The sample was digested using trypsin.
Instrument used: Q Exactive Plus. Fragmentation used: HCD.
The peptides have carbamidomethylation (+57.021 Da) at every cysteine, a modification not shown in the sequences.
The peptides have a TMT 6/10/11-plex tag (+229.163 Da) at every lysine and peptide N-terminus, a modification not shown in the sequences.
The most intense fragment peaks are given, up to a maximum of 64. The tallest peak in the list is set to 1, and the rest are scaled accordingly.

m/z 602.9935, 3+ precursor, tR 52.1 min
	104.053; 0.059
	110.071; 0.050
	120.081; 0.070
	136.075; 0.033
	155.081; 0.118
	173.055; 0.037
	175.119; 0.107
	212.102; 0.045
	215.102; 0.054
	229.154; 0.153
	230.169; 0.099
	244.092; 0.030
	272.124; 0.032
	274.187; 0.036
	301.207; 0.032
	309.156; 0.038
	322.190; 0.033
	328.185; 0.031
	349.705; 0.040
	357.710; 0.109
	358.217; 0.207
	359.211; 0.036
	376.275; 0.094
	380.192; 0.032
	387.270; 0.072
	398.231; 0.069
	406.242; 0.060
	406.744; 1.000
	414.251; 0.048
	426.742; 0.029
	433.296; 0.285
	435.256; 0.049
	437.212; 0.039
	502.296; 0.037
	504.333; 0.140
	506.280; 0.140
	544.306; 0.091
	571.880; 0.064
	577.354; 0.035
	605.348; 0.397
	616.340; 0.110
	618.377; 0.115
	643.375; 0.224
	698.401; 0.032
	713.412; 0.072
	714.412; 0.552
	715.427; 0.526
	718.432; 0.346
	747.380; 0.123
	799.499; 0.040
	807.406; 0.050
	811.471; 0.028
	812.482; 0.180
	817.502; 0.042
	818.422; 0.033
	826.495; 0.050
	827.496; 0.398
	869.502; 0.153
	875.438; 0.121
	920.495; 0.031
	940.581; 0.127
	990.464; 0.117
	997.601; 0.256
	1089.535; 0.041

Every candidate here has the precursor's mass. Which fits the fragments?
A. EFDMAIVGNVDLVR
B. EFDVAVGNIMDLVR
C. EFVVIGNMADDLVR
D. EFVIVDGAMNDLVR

Final answer: D, EFVIVDGAMNDLVR.

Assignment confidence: 99%
Peak identities:
| m/z | ion |
|---|---|
| 104.053 | immonium M |
| 120.081 | immonium F |
| 175.119 | y1 |
| 230.169 | intact tag |
| 244.092 | int DGA |
| 272.124 | int VDG |
| 274.187 | y2 |
| 328.185 | int IVD |
| 359.211 | b1 |
| 387.270 | y3 |
| 502.296 | y4 |
| 506.280 | b2 |
| 577.354 | a3 |
| 605.348 | b3 |
| 616.340 | y5 |
| 718.432 | b4 |
| 747.380 | y6 |
| 817.502 | b5 |
| 818.422 | y7 |
| 875.438 | y8 |
| 990.464 | y9 |
| 1089.535 | y10 |